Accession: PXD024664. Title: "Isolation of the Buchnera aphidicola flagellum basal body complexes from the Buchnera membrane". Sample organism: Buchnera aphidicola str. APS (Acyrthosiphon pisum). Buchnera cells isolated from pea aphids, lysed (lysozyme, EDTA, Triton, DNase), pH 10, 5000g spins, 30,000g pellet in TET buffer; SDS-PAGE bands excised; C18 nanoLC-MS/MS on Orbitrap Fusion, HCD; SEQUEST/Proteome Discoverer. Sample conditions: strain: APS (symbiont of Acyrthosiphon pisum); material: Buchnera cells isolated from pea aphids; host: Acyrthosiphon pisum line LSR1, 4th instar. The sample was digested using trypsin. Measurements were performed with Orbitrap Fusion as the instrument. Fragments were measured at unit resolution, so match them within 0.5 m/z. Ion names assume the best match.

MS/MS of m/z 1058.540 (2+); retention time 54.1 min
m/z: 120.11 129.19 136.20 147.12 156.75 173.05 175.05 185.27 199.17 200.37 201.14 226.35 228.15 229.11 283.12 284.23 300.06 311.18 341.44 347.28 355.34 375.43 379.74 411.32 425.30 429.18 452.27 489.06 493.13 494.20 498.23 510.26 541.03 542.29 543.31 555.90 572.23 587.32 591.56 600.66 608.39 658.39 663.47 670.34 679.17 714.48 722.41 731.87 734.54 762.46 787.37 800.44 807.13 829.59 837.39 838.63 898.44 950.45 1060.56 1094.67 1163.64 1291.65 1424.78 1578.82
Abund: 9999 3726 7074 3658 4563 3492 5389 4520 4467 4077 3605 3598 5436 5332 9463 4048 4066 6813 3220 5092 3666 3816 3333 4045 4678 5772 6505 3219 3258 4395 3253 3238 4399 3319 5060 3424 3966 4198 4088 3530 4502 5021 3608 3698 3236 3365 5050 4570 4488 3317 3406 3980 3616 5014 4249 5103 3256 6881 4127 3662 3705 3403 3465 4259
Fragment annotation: {"y1": 147.12, "y3": 347.28, "y4": 494.20, "y5": 608.39, "y6": 722.41, "y7": 837.39, "y8": 950.45, "y10": 1163.64, "y11": 1291.65, "y14": 1578.82, "b2": 311.18, "b3": 425.30, "a2": 283.12, "Y immonium": 136.20}
Sequences that fit: {"FYNLSSLQNVLDNNFSIK": "high"}
Chemical formula: C96H146N24O30 | Monoisotopic mass: 2115.0637 Da | Neutral mass: 2115.065 Da